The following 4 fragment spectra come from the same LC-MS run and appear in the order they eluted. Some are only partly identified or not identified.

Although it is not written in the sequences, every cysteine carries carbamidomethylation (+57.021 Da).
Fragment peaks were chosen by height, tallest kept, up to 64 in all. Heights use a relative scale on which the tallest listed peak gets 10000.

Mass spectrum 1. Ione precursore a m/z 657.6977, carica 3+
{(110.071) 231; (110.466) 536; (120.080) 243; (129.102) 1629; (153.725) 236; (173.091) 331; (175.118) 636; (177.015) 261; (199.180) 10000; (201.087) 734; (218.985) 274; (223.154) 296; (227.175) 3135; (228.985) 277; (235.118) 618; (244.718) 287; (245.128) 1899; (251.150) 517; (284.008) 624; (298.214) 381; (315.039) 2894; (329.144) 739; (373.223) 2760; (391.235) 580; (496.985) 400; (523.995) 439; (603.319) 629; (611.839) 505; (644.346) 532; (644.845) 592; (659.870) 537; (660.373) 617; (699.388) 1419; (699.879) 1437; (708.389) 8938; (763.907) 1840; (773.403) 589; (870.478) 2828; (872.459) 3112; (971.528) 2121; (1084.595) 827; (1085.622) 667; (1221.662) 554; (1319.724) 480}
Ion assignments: 659.870 (y12++), 227.175 (b2 +LI), 298.214 (b3 +A), 699.388 (y13-H2O++), 699.879 (y13-NH3++), 763.907 (y14-H2O++), 199.180 (a2), 110.071 (immonium H), 660.373 (y12++ M+1)
Best hit: LIAEQ[Deamidated]PPHLTPGIRELVS (0.40); alternatively LIAEQPPHLTPGIR[Deamidated]ELVS (0.10); alternatively LIAEQPPHLTPGIRELVS as its M+1 isotope (0.10); alternatively another sequence or form (0.40)

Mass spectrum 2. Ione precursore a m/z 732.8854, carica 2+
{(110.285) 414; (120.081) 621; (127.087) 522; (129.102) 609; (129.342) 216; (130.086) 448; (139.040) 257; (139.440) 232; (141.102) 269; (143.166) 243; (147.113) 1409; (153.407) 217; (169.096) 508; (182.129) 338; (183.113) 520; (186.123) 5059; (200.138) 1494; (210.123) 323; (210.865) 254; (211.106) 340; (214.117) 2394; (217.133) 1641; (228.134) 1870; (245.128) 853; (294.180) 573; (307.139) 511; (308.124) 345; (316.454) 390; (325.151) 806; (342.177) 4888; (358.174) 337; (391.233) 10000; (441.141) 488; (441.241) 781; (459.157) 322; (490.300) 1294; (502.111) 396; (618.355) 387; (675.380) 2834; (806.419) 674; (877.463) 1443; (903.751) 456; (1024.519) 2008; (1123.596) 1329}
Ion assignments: 147.113 (y1 +K), 294.180 (y2 +F), 391.233 (y3 +P), 490.300 (y4 +V), 618.355 (y6 +GA), 675.380 (y7 +G), 806.419 (y8 +M), 877.463 (y9 +A), 129.102 (y1-H2O), 130.086 (y1-NH3), 228.134 (int(GAV)), 120.081 (immonium F)
Best hit: [Carbamyl]-MTRRAMGGAVPFK (0.90)
Elemental formula: C62H105N21O16S2; Bond coverage: 8 of 12; Protein: Phosphoserine phosphatase (PSPH, P78330); Taxon: Homo sapiens

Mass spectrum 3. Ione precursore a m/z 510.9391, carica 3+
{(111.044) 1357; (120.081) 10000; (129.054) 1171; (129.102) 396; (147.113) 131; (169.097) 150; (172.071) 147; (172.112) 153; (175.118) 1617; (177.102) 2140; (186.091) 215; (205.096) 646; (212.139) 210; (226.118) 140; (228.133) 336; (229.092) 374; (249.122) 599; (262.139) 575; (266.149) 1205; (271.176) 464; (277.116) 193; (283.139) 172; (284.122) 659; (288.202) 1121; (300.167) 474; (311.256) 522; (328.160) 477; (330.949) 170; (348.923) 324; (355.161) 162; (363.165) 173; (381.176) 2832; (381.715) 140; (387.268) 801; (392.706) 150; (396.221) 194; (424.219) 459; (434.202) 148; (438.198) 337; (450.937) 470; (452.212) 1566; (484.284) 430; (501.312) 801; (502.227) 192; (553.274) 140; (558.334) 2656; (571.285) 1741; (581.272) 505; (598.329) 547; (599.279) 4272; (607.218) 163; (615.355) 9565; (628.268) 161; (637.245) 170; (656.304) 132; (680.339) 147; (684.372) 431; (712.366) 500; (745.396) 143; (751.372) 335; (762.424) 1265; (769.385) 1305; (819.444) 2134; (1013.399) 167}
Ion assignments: 175.118 (y1 +R), 288.202 (y2 +I), 387.268 (y3 +V), 501.312 (y4 +N), 558.334 (y5 +G), 615.355 (y6 +G), 762.424 (y7 +F), 381.715 (y7++), 819.444 (y8 +G), 266.149 (b3 +PPA), 381.176 (b4 +D), 452.212 (b5 +A), 599.279 (b6 +F), 712.366 (b7 +I), 769.385 (b8 +G), 271.176 (y2-NH3), 484.284 (y4-NH3), 598.329 (y6-NH3), 745.396 (y7-NH3), 177.102 (b2-H2O), 363.165 (b4-H2O), 434.202 (b5-H2O), 581.272 (b6-H2O), 751.372 (b8-H2O), 424.219 (a5), 571.285 (a6), 684.372 (a7), 169.097 (int(PA)), 172.071 (int(GN)), 205.096 (int(GF)), 229.092 (int(GGN)), 284.122 (int(PAD)), 328.160 (int(GGNV)), 355.161 (int(PADA)), 502.227 (int(PADAF)), 120.081 (immonium F)
Best hit: PPADAFIGFGGNVIR (0.99)
Elemental formula: C71H107N19O19; Bond coverage: 12 of 14; Protein: Phosphoserine phosphatase (PSPH, P78330); Taxon: Homo sapiens

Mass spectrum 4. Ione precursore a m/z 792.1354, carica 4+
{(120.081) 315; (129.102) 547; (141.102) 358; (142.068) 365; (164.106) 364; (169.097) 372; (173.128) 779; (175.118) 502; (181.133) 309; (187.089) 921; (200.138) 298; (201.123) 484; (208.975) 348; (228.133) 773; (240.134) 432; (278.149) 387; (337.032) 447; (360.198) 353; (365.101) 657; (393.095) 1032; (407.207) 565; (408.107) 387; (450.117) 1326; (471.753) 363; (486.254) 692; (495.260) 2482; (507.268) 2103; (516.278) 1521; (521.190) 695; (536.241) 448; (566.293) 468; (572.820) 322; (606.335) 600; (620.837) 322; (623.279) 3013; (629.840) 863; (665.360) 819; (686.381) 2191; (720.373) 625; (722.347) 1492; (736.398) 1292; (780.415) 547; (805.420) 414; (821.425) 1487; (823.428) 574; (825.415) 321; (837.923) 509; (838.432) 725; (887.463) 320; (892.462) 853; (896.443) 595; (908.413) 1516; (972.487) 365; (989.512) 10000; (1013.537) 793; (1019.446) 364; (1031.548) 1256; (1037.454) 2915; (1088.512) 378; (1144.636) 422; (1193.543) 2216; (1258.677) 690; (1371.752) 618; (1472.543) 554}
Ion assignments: 175.118 (y1 +R), 407.207 (y3 +MT), 623.279 (y5 +SE), 722.347 (y6 +V), 908.413 (y8 +DA), 1037.454 (y9 +E), 1193.543 (y11 +GV), 1019.446 (y9-H2O), 1088.512 (y20-NH3++)
Best hit: [Carbamyl]-DSTVIREEGIDELAKICGVEDAVSEMTR (0.90)
Elemental formula: C129H217N37O51S2; Bond coverage: 7 of 27; Protein: Phosphoserine phosphatase (PSPH, P78330); Taxon: Homo sapiens

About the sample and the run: The sample was taken from Homo sapiens. Tandem mass spectra were obtained by HCD.